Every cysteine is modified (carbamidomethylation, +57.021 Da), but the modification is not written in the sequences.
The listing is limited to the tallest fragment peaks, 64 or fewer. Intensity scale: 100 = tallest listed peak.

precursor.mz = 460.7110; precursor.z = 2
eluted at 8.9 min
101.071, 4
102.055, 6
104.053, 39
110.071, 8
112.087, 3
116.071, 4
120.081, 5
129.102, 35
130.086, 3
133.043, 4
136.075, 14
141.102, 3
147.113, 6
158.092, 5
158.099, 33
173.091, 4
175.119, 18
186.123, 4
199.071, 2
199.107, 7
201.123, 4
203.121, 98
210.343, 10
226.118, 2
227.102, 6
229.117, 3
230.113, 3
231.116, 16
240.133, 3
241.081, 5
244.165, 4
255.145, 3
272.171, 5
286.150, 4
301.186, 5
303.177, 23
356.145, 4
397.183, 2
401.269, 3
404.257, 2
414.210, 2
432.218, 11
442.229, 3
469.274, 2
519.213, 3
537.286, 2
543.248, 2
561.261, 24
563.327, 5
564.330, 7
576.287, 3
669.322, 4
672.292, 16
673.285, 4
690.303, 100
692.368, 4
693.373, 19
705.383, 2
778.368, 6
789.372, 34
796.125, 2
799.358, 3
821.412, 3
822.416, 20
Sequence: MVEEEQR 0.99
PTMs: none | Calculated mass: 919.4069 Da | Cleavages seen: 6 of 6 | Protein match: Myosin heavy chain, striated muscle-like isoform X1 (LOC116299520, A0A6P8IE54)
Peak identities: 175.12 -> y1 +R, 303.18 -> y2 +Q, 432.22 -> y3 +E, 561.26 -> y4 +E, 690.30 -> y5 +E, 789.37 -> y6 +V, 231.12 -> b2 +MV, 158.09 -> y1-NH3, 286.15 -> y2-NH3, 414.21 -> y3-H2O, 543.25 -> y4-H2O, 672.29 -> y5-H2O, 203.12 -> a2, 201.12 -> int VE-CO, 229.12 -> int VE, 101.07 -> imm. Q, 102.06 -> imm. E, 104.05 -> imm. M, 112.09 -> imm. R-NH3

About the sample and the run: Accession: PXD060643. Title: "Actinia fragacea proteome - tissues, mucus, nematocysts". Species of origin: Actinia fragacea. Sample details: extract: SDT buffer protein extract, trypsin digest. Digest: trypsin. Acquired on Q Exactive HF.